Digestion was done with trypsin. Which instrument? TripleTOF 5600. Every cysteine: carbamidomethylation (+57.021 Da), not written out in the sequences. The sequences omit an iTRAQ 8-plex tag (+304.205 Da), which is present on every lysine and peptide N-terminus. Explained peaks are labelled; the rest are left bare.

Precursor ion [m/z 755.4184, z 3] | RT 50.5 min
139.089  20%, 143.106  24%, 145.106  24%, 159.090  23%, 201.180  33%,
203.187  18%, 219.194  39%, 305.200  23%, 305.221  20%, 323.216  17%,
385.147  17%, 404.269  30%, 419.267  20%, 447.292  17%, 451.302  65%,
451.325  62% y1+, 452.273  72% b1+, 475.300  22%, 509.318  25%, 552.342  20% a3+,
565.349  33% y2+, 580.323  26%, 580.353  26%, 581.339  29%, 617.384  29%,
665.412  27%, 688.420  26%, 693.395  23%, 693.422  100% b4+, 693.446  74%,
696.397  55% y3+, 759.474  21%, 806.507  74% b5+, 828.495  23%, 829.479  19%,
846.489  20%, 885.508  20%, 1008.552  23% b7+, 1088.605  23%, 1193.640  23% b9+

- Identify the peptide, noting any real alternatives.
  FGALLSDQGFDLMNK
Certainty: high
Also possible: none in contention

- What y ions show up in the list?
  y1, y2 and y3.

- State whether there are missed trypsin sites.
  It has none.

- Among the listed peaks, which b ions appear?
  b1, b4, b5, b7 and b9.

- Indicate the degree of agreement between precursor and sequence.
  Theoretical m/z 755.4117; mass error +8.9 ppm.